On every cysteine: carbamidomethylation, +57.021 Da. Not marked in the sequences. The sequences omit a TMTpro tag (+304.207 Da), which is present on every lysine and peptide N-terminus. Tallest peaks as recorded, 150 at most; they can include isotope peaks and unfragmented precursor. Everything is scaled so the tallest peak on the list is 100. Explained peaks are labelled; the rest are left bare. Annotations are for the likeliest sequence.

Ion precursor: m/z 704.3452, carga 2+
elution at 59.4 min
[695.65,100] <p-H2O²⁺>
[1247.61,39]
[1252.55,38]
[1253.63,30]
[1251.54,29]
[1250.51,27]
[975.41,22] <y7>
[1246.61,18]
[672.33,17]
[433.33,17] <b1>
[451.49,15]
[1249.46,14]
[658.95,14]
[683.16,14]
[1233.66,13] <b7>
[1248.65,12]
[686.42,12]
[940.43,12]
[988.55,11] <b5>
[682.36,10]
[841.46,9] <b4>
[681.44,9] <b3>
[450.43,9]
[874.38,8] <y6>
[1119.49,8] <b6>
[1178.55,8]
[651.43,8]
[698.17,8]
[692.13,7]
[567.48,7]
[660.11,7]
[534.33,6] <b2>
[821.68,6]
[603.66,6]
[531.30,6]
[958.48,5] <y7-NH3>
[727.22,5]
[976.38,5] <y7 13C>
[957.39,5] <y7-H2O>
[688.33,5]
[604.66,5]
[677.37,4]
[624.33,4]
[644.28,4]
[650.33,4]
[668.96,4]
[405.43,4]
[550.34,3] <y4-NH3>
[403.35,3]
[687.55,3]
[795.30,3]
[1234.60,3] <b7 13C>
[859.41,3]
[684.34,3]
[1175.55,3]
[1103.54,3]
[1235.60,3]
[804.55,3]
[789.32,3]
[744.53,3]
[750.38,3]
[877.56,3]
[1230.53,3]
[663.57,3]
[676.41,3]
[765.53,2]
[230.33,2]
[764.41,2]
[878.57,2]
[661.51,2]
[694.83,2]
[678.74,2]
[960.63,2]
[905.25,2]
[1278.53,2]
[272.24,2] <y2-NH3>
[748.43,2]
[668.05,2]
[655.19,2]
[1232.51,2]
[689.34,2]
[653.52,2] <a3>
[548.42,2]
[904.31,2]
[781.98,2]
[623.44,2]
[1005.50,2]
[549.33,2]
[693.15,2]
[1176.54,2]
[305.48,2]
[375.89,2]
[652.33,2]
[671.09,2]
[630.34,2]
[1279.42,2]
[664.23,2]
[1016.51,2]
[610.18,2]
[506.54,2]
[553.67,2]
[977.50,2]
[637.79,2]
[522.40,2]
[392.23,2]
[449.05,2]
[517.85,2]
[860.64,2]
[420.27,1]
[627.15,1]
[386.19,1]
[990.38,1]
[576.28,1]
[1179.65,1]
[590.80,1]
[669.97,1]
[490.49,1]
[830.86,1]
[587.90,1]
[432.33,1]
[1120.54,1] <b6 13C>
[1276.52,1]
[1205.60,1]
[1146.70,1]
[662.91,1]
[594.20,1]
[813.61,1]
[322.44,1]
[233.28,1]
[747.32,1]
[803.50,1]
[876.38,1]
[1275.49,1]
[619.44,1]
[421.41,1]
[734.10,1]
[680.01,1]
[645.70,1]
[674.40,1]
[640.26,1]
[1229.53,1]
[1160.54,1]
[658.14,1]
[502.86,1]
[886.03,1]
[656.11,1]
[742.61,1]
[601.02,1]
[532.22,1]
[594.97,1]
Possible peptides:
* QTFCFMNR | 99%
PTMs: only the fixed ones; Precursor error: -0.1 ppm; Intensity explained: 28%; Bonds covered: 7 of 7; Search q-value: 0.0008; Observed mass: 1406.676 Da

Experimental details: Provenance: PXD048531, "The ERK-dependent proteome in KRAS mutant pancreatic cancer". Organism of origin: Homo sapiens. The study maps ERK-dependent protein and phosphosite changes in KRAS mutant pancreatic cancer cell lines treated with the selective ERK1/2 inhibitor SCH772984 or DMSO for 1 and 24 h. Each cell line forms one TMTpro 16-plex set (quadruplicates per condition and time), fractionated by high-pH reversed phase and analysed for global proteome and Fe-NTA/TiO2-enriched phosphoproteome. Experimental condition: material: cultured cells; health: pancreatic ductal adenocarcinoma (KRAS mutant); extract: total peptides (global proteome); multiplexed conditions: SCH772984 1 uM vs vehicle (DMSO), 1 h and 24 h; fraction: 15. The enzyme used for digestion was trypsin. The measurements used Orbitrap Fusion Lumos as the mass spectrometer and CID for fragmentation. Low-resolution MS/MS; allow 0.5 m/z on fragment masses.